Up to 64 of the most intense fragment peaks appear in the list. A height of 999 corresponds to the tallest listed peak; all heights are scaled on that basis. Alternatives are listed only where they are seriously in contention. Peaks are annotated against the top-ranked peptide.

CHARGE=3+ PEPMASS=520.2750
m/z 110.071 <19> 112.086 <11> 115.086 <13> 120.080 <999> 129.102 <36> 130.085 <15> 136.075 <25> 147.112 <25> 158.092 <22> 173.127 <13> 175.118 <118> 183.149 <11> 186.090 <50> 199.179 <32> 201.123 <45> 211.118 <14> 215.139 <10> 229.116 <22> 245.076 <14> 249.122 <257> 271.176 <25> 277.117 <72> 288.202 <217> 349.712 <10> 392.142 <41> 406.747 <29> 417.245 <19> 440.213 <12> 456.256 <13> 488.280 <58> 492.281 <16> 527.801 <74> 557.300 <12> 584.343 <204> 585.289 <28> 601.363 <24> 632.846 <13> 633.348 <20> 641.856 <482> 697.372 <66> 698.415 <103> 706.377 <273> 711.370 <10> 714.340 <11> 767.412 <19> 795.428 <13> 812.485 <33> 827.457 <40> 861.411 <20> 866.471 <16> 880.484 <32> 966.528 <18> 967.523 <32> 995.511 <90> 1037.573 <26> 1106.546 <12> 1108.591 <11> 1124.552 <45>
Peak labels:
immonium F	120.08
y11++	641.86
y12++	706.38
a2	249.12
y2	288.20
y10++	584.34
y1	175.12
y6	698.42
y9++	527.80
b2	277.12
y12-H2O++	697.37
y4	488.28
int DL-CO	201.12
b3	392.14
y7	827.46
y9-NH3	1037.57
y2-NH3	271.18
y5	601.36
y1-NH3	158.09
int DL	229.12
y11-NH3++	633.35
b7	861.41
y3	417.25
y8-NH3	966.53
y8++	492.28
int ED	245.08
int DLAR	456.26
y11-H2O++	632.85
immonium R-NH3	112.09
y6++	349.71
What it could be:
1. FEDLAREPLAEIR | 90%
Molecular formula: C69H111N19O22 | Precursor error: -7.6 ppm | Cleavages seen: 12 of 12 | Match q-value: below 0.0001 | Order not fixed by the main ion series: none

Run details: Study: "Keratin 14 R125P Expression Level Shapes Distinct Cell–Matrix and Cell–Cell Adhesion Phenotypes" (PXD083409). Species of origin: Homo sapiens. Experimental condition: material: integrin adhesion complexes from keratinocytes; time: 72 h culture; extract: DTBP-crosslinked integrin adhesion complex isolation, in-gel trypsin digestion. Protease for the digest: trypsin. The instrument in this experiment was Q Exactive HF.